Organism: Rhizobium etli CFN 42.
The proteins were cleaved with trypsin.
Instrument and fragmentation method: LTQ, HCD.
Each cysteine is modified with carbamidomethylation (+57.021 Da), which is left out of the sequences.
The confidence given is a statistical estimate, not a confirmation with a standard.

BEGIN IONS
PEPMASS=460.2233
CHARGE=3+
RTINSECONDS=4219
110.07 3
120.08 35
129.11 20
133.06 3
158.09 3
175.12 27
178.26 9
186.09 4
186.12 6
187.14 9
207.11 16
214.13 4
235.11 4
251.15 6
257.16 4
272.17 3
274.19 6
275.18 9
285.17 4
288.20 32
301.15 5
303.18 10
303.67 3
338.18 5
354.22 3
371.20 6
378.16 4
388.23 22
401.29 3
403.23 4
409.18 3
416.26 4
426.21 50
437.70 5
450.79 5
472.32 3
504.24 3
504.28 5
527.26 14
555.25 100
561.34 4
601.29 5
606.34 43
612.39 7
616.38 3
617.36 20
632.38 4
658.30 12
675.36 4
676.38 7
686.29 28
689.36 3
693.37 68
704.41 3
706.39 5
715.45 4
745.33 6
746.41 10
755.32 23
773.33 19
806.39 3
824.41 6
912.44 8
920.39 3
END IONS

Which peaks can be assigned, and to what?
120.08,imm F
158.09,y1-NH3+
175.12,y1+
186.09,internal-AN
207.11,internal-SF-CO
214.13,b2+
235.11,internal-SF
257.16,y2-NH3+
274.19,y2+
303.67,y5++
338.18,y6-H2O++
371.20,y3-NH3+
378.16,b7-H2O++
388.23,y3+
409.18,b4-NH3+
426.21,b4+
527.26,a5+
555.25,b5+
606.34,y5+
658.30,a6+
675.36,y6-H2O+
686.29,b6+
693.37,y6+
745.33,a7+
755.32,b7-H2O+
773.33,b7+
806.39,y7-H2O+
824.41,y7+
920.39,b8+

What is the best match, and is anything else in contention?
RGPDEMSFANVR
Probability: 0.99

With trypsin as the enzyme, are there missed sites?
The peptide has 1, after R1.